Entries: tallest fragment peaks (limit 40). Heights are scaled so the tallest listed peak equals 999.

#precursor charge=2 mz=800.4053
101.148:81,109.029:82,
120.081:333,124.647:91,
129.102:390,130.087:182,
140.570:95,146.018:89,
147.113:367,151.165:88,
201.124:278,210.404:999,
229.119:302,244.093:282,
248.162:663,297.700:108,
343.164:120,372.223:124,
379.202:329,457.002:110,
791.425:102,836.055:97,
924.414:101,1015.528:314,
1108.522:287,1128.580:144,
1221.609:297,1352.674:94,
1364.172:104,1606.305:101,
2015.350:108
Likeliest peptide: VENELSHDIAIMTK
Confidence in the match: 99%
Precursor mass error: -0.8 ppm | Share of listed intensity explained: 60% | Taxon: Bacillus subtilis | Residues whose order the peaks leave open: V1-E2, E4-L5, S6-H7, I9-A10
Peak identities:
  129.102 y1-H2O
  130.087 y1-NH3
  147.113 y1
  201.124 a2
  229.119 b2
  244.093 int(EN)
  248.162 y2
  343.164 b3
  379.202 y3
  791.425 y7
  924.414 b8
  1015.528 y9
  1108.522 b10
  1221.609 b11
  1352.674 b12

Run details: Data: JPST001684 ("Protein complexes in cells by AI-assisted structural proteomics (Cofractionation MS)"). Species: Bacillus subtilis subsp. subtilis str. 168. Conditions of this sample: strain: 168. For digestion, trypsin was used. Tandem mass spectra were obtained on Q Exactive.